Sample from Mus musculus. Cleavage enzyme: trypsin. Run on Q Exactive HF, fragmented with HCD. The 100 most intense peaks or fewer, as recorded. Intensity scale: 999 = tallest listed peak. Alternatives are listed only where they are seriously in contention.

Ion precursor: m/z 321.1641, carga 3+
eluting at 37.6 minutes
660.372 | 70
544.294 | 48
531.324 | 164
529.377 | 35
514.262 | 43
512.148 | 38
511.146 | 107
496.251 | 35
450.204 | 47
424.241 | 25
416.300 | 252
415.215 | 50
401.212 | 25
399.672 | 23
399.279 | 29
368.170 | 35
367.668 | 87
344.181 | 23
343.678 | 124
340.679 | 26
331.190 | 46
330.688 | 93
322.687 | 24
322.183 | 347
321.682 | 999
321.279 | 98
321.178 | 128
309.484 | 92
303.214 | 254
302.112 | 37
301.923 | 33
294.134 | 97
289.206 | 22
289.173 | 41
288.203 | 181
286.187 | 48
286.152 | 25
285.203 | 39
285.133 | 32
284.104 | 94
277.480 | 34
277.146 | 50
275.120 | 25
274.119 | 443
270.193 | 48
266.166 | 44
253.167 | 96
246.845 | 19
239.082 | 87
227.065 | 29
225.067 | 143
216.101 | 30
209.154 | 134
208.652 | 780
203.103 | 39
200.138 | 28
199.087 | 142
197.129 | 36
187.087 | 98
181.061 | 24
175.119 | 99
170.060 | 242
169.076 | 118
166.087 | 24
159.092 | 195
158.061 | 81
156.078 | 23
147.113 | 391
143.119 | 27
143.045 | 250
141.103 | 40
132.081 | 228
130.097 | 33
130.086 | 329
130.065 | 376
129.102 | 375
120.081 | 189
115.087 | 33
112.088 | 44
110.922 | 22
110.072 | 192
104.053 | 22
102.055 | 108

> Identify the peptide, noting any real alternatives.
1) DWEDIRK, 0.99

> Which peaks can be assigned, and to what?
102.055 = imm E; 112.088 = imm R-NH3; 129.102 = y1-H2O; 130.086 = y1-NH3; 147.113 = y1; 159.092 = imm W; 200.138 = y3-NH3^2; 208.652 = y3^2; 209.154 = y3^2 13C; 266.166 = y4^2; 270.193 = internal IR; 274.119 = a2; 275.120 = a2 13C; 284.104 = b2-H2O; 285.203 = y2-H2O; 286.187 = y2-NH3; 302.112 = b2; 303.214 = y2; 330.688 = y5^2; 331.190 = y5^2 13C; 399.672 = b6-NH3^2; 415.215 = y6-NH3^2; 416.300 = y3; 514.262 = internal EDIR; 531.324 = y4; 660.372 = y5

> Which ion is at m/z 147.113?
That peak, m/z 147.113, is y1: the last residue (K), charge 1+.